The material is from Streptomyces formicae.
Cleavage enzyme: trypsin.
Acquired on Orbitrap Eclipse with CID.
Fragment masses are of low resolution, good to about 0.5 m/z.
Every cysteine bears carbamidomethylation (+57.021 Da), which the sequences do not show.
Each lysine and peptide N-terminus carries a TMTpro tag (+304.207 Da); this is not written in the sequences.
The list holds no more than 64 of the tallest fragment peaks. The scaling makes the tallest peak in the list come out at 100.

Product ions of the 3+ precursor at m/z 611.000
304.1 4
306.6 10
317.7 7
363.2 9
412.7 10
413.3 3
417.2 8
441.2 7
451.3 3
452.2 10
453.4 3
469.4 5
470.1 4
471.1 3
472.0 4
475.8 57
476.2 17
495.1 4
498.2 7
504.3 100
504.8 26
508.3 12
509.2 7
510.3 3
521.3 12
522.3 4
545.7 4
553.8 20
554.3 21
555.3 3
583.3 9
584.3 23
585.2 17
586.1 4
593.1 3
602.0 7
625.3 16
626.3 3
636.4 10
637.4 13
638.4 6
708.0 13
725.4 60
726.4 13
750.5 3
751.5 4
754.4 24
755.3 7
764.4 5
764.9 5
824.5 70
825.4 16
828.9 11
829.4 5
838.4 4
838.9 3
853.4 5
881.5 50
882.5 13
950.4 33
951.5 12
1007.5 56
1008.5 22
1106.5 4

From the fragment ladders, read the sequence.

Converting the precursor at m/z 611.000 (3+) to neutral mass gives 1829.978 Da.

y series read C-terminus first; origin at water plus a proton (19.018):
y2 304.1: +285.1 = tentatively E + R, or V + W, order unknown
y3 417.2: +113.1 = L/I
y4 554.3: +137.1 = H
y5 625.3: +71.0 = A
y6 754.4: +129.1 = E
y7 853.4: +99.0 = V
y8 950.4: +97.0 = P
y9 1007.5: +57.1 = G
y10 1106.5: +99.0 = V
Mass difference, last y ion to MH+: 724.5 = residues not identified by this step

b-ion ladder, read starting at the N-terminus, from a single proton (1.007):
b1 452.2: +451.2 = F with the terminal +304.21
b3 725.4: +273.2 = tentatively C(+57.02) + L/I, or S + W, order unknown
b4 824.5: +99.1 = V
b5 881.5: +57.0 = G

Together the steps give F<273.2>VGPVEAHL<285.1>, with each open stretch written as its mass. L is written for L/I.

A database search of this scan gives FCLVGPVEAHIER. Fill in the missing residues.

273.2 Da is C(cam)L, whose residues add up to 273.115.
285.1 Da is ER, whose residues add up to 285.144.
The peptide's calculated mass is 1829.978 Da.

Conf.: 0.99
Ions assigned: 304.1: y2, 412.7: b4++, 417.2: y3, 452.2: b1, 453.4: b1 isotope, 475.8: y8++, 504.3: y9++, 553.8: y10++, 554.3: y4, 555.3: y4 isotope, 584.3: a2, 625.3: y5, 626.3: y5 isotope, 708.0: b10++, 725.4: b3, 726.4: b3 isotope, 754.4: y6, 755.3: y6 isotope, 764.4: b11++, 824.5: b4, 825.4: b4 isotope, 828.9: b12++, 853.4: y7, 881.5: b5, 882.5: b5 isotope, 950.4: y8, 951.5: y8 isotope, 1007.5: y9, 1008.5: y9 isotope, 1106.5: y10